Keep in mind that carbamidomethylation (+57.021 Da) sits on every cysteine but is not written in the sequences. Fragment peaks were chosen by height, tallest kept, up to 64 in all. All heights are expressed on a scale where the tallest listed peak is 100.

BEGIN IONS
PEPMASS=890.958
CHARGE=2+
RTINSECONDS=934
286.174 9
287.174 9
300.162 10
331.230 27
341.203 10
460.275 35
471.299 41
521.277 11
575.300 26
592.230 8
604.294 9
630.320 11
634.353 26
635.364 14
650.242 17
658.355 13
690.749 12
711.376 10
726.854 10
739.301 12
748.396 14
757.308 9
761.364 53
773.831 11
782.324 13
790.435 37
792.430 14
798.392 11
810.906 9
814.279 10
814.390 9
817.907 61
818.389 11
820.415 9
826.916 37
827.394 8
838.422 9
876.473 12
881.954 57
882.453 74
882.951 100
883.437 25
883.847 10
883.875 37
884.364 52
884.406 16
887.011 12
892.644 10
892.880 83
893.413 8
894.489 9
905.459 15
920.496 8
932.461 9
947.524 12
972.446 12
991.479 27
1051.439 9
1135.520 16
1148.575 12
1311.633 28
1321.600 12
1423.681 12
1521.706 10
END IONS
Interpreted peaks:
| m/z | ion |
|---|---|
| 331.23 | y3 |
| 460.28 | y4 |
| 575.30 | y5 |
| 790.44 | y7 |
| 905.46 | y8 |
| 1423.68 | y12 |
| 798.39 | y14 2+ |
| 826.92 | y15 2+ |
| 287.17 | b3 |
| 471.30 | b5 |
| 634.35 | b6 |
| 748.40 | b7 |
| 876.47 | b8 |
| 991.48 | b9 |
| 1521.71 | b14 |
| 761.36 | b14 2+ |
| 817.91 | b15 2+ |
| 818.39 | y15-NH3 2+ |
| 881.95 | parent-H2O 2+ |
| 882.45 | parent-NH3 2+ |
| 286.17 | int. TAL |
| 882.95 | parent-NH3 2+ M+1 |
Proposed peptide: KGTALYNQDSKDEALK
Posterior probability: 99%
Could also be: -
Mods: none; Elemental formula: C76H125N21O28; Calculated mass: 1779.9003 Da; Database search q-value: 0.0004; Measured neutral mass: 1779.901 Da

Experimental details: Taxonomy: Adineta vaga. Sample details: material: whole animal soluble protein extract. The peptides come from proteins digested with trypsin. Source instrument: timsTOF Pro.